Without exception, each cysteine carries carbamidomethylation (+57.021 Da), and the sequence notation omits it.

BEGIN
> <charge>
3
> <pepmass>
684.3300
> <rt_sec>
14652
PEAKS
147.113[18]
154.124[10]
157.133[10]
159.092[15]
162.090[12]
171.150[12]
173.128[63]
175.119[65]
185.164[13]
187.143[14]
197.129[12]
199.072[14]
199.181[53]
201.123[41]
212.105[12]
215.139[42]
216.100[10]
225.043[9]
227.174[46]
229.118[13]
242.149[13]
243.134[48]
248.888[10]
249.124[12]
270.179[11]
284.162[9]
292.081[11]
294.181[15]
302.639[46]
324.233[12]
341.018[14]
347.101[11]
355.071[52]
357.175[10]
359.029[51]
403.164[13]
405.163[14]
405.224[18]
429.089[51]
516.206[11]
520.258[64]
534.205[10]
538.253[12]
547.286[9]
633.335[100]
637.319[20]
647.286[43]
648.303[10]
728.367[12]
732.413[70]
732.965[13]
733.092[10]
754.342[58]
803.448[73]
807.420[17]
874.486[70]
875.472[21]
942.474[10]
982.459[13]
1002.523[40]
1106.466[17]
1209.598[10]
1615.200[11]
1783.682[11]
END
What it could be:
#1 IECMLLCEGAAAVLDMVR (secure)
Modified residues: only the fixed ones; Molecular formula: C85H147N23O27S4; Share of listed intensity explained: 53%; Protein: Inverted formin-2 (INF2, Q27J81); Taxon: Homo sapiens; Observed mass: 2049.968 Da; Order taken from the database: I1-E2, L6-E8, M16-V17
Explained peaks:
y1	175.119
int LL-CO	199.181
int LD-CO	201.123
a2	215.139
int LL	227.174
int LD	229.118
int AAV	242.149
b2	243.134
int CEG	347.101
b3	403.164
int CML	405.163
y3	405.224
y4	520.258
b4	534.205
y5	633.335
b5	647.286
y6	732.413
y7	803.448
y8	874.486
y10	1002.523
b9	1106.466

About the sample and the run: Sampled organism(s): Homo sapiens. Experimental condition: strain: OVISE; material: cultured cells; genotype: ARID1A mutant with tet-inducible wild-type ARID1A; treatment: doxycycline (ARID1A induction); dose: 1 µg/ml; time: 96 h; medium: RPMI 1640 with 10% fetal calf serum. The protease used was trypsin. Spectra were acquired by HCD fragmentation.